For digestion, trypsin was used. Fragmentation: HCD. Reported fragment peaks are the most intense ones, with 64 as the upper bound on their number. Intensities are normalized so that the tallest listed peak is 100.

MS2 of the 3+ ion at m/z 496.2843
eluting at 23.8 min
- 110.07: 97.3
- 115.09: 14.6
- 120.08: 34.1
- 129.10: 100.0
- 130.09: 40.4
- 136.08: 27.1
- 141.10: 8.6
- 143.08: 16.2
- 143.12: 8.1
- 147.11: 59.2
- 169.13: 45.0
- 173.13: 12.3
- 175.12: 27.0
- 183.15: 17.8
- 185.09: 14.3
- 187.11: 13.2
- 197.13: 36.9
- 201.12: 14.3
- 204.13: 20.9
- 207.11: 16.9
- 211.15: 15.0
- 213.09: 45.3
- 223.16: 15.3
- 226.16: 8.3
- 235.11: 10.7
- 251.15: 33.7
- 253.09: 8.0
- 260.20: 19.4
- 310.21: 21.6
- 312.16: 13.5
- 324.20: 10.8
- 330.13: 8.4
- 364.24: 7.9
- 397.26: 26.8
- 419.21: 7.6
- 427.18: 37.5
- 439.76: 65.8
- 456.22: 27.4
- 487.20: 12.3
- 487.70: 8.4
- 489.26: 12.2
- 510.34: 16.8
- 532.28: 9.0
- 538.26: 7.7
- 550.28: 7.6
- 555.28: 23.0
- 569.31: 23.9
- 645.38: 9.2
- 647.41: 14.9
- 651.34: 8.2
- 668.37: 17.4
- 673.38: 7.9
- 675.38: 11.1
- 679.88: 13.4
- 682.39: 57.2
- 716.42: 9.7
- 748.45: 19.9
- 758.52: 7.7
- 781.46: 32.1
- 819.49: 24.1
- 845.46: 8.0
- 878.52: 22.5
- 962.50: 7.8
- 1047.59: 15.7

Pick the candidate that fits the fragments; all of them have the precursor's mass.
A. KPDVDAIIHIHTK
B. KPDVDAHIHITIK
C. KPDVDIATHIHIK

C, namely KPDVDIATHIHIK. Matches (b and y ions) = 6 for A, 6 for B and 14 for C.

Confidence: 99%
Peak assignments:
110.07 imm H
129.10 y1-H2O
130.09 y1-NH3
147.11 y1
226.16 b2
260.20 y2
312.16 internal-PDV
324.20 y5(2+)
330.13 internal-DVD
364.24 internal-IHI
397.26 y3
427.18 internal-PDVD
489.26 b9(2+)
510.34 y4
538.26 b5-NH3
555.28 b5
647.41 y5
651.34 b6-NH3
668.37 b6
679.88 y12(2+)
748.45 y6
819.49 y7
1047.59 y9